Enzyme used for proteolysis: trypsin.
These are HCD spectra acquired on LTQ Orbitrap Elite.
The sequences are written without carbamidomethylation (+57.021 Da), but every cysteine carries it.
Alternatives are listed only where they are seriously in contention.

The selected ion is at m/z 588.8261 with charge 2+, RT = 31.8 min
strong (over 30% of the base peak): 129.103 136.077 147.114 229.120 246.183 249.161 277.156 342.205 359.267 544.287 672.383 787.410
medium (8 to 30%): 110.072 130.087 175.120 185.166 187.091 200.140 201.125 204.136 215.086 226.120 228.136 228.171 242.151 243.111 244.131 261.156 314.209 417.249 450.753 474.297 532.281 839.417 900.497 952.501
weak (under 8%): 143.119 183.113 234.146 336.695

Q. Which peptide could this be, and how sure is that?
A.
- LYIDKPGGASR (confidence 99%)

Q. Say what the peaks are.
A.
* 175.120 = y1
* 544.287 = y6
* 672.383 = y7
* 336.695 = y7(2+)
* 787.410 = y8
* 900.497 = y9
* 450.753 = y9(2+)
* 532.281 = y10(2+)
* 277.156 = b2
* 249.161 = a2
* 136.077 = imm(Y)

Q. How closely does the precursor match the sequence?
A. The expected m/z is 588.8222, making the error +6.6 ppm.

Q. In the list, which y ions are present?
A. y1, y6, y7, y8, y9 and y10.